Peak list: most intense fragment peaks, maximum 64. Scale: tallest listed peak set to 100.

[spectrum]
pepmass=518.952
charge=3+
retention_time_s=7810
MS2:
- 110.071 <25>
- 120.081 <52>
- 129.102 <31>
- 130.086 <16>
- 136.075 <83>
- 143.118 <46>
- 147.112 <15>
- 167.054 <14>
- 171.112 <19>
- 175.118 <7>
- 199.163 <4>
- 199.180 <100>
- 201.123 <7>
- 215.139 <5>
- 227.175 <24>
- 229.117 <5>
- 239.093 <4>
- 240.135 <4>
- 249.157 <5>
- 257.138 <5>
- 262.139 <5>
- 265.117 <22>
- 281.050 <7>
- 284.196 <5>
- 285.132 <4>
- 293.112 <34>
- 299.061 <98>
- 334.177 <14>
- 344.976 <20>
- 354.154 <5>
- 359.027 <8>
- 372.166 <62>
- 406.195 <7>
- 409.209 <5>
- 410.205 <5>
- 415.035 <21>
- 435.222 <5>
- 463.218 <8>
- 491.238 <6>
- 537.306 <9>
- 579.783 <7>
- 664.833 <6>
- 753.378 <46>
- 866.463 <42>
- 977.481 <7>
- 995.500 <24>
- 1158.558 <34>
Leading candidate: LLGIYEISEKFDK
Posterior probability: 0.99
Elemental formula: C73H115N15O22
Matched intensity: 68%
Cleavages seen: 10 of 12
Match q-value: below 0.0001
Protein: rRNA biogenesis protein RRP5 (RRP5, Q05022)
Position in protein: 1553-1565
Organism: Saccharomyces cerevisiae
Residues whose order the peaks leave open: S8-E9
Peak assignments:
199.180 a2
136.075 Y immonium
120.081 F immonium
753.378 y6
143.118 internal LG-CO
866.463 y7
293.112 internal YE
1158.558 y9
129.102 y1-H2O
995.500 y8
227.175 b2
265.117 internal YE-CO
171.112 internal LG
130.086 y1-NH3
147.112 y1
334.177 internal GIY
537.306 y4
463.218 internal GIYE
977.481 y8-H2O
406.195 internal IYE
579.783 y9^2
201.123 internal IS
664.833 y11^2
409.209 y3
284.196 b3
262.139 y2

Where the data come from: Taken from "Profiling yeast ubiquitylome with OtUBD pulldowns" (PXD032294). The sample analysed here came from Saccharomyces cerevisiae. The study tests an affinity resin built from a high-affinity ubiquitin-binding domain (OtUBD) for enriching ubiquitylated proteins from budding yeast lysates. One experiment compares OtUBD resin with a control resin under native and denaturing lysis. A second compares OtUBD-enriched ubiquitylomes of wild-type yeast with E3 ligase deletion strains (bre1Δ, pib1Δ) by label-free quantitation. Sample conditions: material: whole cell lysate, affinity pulldown eluate; medium: YPD; time: mid-exponential phase. Proteins were subjected to digestion with trypsin. Measured on Q Exactive.